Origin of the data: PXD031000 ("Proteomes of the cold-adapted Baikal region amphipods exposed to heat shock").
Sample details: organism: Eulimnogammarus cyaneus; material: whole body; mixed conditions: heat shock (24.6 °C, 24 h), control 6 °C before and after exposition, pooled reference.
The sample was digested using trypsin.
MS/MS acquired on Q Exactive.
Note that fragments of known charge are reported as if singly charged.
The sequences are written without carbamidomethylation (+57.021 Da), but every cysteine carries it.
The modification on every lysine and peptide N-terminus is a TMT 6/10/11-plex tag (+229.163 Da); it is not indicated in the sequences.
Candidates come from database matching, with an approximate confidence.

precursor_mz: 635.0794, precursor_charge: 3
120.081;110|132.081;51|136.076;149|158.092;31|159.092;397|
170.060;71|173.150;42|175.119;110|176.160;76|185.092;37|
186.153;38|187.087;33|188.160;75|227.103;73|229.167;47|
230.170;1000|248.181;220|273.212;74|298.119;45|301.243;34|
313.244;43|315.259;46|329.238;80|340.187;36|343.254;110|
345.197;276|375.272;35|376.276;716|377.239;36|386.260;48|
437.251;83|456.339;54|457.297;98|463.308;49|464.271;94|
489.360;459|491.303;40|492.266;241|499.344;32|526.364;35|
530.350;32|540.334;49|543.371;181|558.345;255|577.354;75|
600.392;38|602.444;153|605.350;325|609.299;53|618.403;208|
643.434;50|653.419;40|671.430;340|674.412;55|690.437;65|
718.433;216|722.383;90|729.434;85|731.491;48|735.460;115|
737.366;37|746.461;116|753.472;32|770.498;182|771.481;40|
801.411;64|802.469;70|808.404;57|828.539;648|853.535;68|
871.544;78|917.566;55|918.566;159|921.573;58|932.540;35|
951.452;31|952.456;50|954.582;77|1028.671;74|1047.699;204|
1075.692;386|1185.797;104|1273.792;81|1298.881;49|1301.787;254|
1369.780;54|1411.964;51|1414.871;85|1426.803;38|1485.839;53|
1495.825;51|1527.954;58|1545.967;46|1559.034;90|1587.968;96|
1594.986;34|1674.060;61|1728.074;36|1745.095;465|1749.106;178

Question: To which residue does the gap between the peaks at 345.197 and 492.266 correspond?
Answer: The spacing comes out at 147.069. That corresponds to phenylalanine (F), residue mass 147.068.

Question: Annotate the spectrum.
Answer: [(376.276, "y(1) +K"), (489.360, "y(2) +L"), (602.444, "y(3) +I"), (731.491, "y(4) +E"), (828.539, "y(5) +P"), (1185.797, "y(6) +K"), (1298.881, "y(7) +L"), (1411.964, "y(8) +L"), (1559.034, "y(9) +F"), (345.197, "b(1) +D"), (492.266, "b(2) +F"), (605.350, "b(3) +L"), (718.433, "b(4) +L"), (1075.692, "b(5) +K"), (1301.787, "b(7) +PE"), (1414.871, "b(8) +I"), (1527.954, "b(9) +L"), (464.271, "a(2)"), (577.354, "a(3)"), (690.437, "a(4)"), (1047.699, "a(5)"), (1273.792, "a(7)"), (340.187, "int(PEI)"), (120.081, "F immonium"), (230.170, "cleaved tag")]

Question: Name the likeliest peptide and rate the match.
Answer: DFLLKPEILK
Chance of being right: 0.99

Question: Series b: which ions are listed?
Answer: b1, b2, b3, b4, b5, b7, b8 and b9.

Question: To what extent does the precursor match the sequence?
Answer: Calculation gives m/z 635.0794, hence an error of +0.1 ppm.

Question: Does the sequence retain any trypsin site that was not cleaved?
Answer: None.